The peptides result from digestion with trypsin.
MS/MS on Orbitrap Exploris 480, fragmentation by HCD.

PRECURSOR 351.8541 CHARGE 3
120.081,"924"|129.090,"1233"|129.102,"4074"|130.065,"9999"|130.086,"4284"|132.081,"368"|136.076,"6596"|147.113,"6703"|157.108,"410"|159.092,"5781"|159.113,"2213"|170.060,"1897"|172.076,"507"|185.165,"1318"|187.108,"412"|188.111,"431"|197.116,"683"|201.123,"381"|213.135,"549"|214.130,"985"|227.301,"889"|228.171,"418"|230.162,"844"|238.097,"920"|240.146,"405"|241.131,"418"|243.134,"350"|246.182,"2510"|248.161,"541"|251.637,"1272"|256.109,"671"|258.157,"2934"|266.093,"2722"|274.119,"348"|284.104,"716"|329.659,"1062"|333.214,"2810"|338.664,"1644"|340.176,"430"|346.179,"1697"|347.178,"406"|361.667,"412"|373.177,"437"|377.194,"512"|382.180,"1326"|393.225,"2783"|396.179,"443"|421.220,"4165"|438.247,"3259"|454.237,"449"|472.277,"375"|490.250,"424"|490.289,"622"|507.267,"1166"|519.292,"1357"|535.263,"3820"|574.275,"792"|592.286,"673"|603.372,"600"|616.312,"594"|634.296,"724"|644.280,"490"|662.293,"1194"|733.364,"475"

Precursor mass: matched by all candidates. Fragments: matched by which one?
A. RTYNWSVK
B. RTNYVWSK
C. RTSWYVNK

Best fit: A
Per candidate, the matched b and y ions number 7 for A, 4 for B and 2 for C.

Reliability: 99%
Assigned peaks: 147.113 y1; 136.076 Y immonium; 159.092 W immonium; 130.086 y1-NH3; 421.220 b3; 129.102 y1-H2O; 535.263 b4; 258.157 b2; 333.214 y3; 393.225 a3; 246.182 y2; 159.113 internal-SV-CO; 346.179 parent-NH3+++; 519.292 y4; 251.637 y4-NH3++; 507.267 a4; 230.162 a2; 256.109 internal-WS-H2O; 616.312 y5-NH3; 396.179 b6-NH3++; 241.131 b2-NH3; 228.171 y2-H2O; 187.108 internal-SV; 240.146 b2-H2O; 274.119 internal-WS